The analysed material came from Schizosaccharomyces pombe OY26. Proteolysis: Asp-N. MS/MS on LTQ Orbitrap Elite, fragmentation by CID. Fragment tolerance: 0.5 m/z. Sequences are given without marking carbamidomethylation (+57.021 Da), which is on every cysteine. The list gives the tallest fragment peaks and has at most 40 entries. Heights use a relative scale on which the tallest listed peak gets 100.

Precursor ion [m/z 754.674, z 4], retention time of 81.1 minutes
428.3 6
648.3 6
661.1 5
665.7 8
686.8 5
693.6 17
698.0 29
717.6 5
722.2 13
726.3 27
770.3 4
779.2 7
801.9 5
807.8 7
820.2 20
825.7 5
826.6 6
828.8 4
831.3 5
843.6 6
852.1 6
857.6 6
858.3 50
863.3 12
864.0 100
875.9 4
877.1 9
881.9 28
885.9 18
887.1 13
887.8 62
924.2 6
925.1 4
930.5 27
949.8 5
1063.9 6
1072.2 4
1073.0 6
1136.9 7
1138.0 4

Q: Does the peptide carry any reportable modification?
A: No, none to report.

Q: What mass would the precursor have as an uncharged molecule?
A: Neutral mass = 4 × (m/z − 1.00728) = 3014.667 Da.

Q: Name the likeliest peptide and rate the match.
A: DIKAPAFFEVKNVGKTLVNRTAGLKNAN, 99%

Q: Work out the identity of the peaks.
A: 930.5: b17++ | 726.3: b7-NH3 | 885.9: y17++ | 779.2: y15++ | 428.3: b4 | 949.8: y18++ | 828.8: y16++

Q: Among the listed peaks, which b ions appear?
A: b4 and b17.

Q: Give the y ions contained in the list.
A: y15, y16, y17 and y18.

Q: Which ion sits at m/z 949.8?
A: That's y18++ at m/z 949.8, in other words the last 18 residues (KNVGKTLVNRTAGLKNAN), charge 2+.